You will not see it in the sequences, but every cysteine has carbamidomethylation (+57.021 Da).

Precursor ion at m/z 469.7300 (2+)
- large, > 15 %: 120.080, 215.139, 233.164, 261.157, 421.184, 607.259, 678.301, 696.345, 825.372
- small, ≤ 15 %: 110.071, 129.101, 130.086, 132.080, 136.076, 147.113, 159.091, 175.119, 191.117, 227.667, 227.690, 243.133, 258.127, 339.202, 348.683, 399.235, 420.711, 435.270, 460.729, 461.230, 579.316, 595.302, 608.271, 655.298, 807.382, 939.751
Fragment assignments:
147.113 y1 +K
421.184 y4 +CGG
607.259 y5 +W
825.372 y7 +FA
261.157 b2 +IF
678.301 b5 +AWC
129.101 y1-H2O
130.086 y1-NH3
233.164 a2
460.729 prec-H2O++
120.080 imm(F)
159.091 imm(W)
Candidate: IFAWCGGK
Match confidence: 99%
Mass error: -2.7 ppm; Bond coverage: 6 of 7; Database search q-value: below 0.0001; Protein's organism: Homo sapiens; Precursor neutral mass: 937.445 Da; Peptide ends: one end was not made by the enzyme

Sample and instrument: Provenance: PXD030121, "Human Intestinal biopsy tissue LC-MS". Sample source (organism): Homo sapiens. The sample: material: colon biopsy tissue; clinical group: severe ulcerative colitis; treatment: none (no infliximab history). Enzymatic digestion was performed using trypsin. Fragmentation was carried out by HCD, with Orbitrap Exploris 480 as the instrument.